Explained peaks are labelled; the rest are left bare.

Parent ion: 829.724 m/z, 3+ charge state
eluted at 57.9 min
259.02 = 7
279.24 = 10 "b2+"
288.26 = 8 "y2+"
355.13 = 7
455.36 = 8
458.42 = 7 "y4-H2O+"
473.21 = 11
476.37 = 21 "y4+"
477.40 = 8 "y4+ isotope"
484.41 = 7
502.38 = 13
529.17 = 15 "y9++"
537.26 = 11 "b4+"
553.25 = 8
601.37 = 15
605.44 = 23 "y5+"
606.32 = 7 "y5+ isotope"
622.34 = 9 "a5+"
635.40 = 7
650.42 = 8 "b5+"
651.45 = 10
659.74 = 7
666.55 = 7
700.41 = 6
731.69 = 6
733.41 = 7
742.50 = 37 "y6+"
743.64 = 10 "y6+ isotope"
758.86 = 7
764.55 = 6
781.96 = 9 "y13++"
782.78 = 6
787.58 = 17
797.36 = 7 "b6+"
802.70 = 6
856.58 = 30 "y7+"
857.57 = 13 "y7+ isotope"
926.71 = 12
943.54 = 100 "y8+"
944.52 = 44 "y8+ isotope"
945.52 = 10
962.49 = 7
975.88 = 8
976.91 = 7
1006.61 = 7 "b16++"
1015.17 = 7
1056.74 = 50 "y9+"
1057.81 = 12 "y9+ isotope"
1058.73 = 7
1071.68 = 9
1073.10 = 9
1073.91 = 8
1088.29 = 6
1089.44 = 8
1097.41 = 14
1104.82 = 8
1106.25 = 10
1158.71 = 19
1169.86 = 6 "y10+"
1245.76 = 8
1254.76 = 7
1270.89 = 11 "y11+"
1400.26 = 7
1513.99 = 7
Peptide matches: {"M[+15.9949]MEEIM[+15.9949]KYETLISNHESTIR": "55%", "MM[+15.9949]EEIM[+15.9949]KYETLISNHESTIR": "40%"}
These differ only in where the modification sits.

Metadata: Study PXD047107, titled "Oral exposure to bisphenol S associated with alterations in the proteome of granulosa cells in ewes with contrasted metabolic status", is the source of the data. The sample is from Ovis aries. Sample conditions: strain: Ile-de-France; material: granulosa cells from preovulatory follicles; fraction: gel band 3. Protease: trypsin. Mass spectrometer: LTQ Orbitrap Velos. Low-resolution MS/MS; allow 0.5 m/z on fragment masses.